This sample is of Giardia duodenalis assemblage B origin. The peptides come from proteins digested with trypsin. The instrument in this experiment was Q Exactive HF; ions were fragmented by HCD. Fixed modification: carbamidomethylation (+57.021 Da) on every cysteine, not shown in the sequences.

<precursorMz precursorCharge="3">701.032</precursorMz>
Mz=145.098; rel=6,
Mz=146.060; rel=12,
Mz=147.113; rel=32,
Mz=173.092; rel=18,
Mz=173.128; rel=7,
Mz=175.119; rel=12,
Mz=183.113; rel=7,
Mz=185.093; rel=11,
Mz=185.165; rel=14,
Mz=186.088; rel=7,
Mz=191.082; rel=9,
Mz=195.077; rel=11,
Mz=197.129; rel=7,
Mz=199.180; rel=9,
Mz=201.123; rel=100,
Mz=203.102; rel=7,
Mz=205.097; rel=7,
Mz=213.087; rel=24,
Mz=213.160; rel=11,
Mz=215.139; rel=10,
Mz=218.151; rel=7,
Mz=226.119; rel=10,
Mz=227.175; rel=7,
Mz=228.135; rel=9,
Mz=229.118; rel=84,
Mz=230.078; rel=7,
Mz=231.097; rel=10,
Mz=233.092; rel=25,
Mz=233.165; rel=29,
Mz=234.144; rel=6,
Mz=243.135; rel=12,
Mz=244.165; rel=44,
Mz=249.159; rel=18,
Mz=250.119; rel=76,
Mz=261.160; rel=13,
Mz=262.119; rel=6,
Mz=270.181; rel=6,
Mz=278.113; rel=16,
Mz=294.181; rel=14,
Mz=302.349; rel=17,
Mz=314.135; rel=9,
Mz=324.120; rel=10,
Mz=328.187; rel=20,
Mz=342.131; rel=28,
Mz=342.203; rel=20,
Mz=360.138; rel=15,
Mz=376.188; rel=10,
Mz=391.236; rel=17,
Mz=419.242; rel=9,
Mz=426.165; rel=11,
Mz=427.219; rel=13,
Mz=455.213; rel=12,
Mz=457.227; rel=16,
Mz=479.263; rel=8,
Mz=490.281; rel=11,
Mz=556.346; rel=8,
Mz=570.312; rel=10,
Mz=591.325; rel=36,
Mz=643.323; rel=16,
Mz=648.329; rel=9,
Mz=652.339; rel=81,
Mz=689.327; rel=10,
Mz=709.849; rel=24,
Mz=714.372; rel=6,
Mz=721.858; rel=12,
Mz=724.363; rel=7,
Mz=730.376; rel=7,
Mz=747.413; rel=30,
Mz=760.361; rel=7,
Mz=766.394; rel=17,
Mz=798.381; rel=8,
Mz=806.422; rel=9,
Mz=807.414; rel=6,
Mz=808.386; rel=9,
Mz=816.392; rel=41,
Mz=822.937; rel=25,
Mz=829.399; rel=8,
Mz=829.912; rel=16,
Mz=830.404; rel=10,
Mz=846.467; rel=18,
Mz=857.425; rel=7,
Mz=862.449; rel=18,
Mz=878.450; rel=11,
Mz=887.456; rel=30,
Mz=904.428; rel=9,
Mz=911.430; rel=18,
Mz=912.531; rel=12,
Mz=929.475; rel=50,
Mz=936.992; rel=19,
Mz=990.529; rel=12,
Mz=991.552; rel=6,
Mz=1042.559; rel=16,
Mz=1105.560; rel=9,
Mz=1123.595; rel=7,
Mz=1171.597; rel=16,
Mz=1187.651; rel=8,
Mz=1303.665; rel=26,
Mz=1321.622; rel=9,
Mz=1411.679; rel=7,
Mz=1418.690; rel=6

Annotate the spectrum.
201.123 -> a2; 229.118 -> b2; 652.339 -> y12++; 591.325 -> y5; 887.456 -> y16++; 747.413 -> y7; 1303.665 -> y12; 822.937 -> y15++; 709.849 -> y13++; 342.203 -> internal IVE; 328.187 -> b3; 936.992 -> y17++; 862.449 -> y8; 766.394 -> y14++; 457.227 -> b4; 643.323 -> y12-H2O++; 427.219 -> internal LDPT; 990.529 -> y9; 175.119 -> y1; 490.281 -> y4; 878.450 -> y16-H2O++; 570.312 -> b5; 419.242 -> y3; 314.135 -> internal DPT; 1105.560 -> y10; 806.422 -> b15++; 1411.679 -> b13; 1418.690 -> y13

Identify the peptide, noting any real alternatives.
DIVELLDPTDKDGVTALMR
Conf.: near certain, 98%

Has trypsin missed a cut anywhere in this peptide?
1, on the C-terminal side of K11.

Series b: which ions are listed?
b2, b3, b4, b5, b13 and b15.

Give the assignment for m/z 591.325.
Assignment for m/z 591.325: y5, i.e. the last 5 residues (TALMR), charge 1+.

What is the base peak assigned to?
m/z 201.123 is a2: the first 2 residues (DI), charge 1+, minus CO.